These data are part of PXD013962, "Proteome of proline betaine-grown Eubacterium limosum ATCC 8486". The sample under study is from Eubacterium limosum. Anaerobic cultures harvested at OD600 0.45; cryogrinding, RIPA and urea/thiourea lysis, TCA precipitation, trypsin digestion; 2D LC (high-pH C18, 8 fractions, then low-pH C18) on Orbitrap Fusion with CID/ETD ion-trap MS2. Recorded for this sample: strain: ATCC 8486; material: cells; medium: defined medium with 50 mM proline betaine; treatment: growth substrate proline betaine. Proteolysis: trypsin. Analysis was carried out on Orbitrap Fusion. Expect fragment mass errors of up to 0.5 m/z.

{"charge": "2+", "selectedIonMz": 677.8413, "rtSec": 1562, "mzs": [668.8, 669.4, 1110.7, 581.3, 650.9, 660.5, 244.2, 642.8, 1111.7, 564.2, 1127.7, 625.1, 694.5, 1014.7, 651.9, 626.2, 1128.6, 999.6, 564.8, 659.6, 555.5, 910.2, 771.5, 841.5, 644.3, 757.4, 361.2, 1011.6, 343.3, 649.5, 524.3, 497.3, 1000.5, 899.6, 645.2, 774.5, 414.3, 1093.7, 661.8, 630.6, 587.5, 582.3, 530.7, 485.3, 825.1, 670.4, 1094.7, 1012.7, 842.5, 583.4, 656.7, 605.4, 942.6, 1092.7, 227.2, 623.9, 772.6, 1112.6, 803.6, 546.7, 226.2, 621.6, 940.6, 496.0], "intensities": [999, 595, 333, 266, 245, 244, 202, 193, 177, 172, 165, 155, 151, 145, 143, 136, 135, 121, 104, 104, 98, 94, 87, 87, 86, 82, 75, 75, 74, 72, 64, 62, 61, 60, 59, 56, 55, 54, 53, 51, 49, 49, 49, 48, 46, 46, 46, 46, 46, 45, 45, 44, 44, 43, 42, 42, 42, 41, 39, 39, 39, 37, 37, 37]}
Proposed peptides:
1. QVQGTFLGYGER - 99%
Calculated mass: 1353.6677 Da
Bond coverage: 8 of 11
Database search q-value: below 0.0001
Fragment ions:
  361.2 y3
  524.3 y4
  581.3 y5
  694.5 y6
  841.5 y7
  942.6 y8
  999.6 y9
  1127.7 y10
  774.5 b7
  343.3 y3-H2O
  1110.7 y10-NH3
  555.5 y10-H2O^2
  497.3 b5-NH3
  644.3 b6-NH3
  757.4 b7-NH3
  668.8 precursor-H2O^2
  582.3 y5 M+1
  842.5 y7 M+1
  1000.5 y9 M+1
  1111.7 y10-NH3 M+1
  1128.6 y10 M+1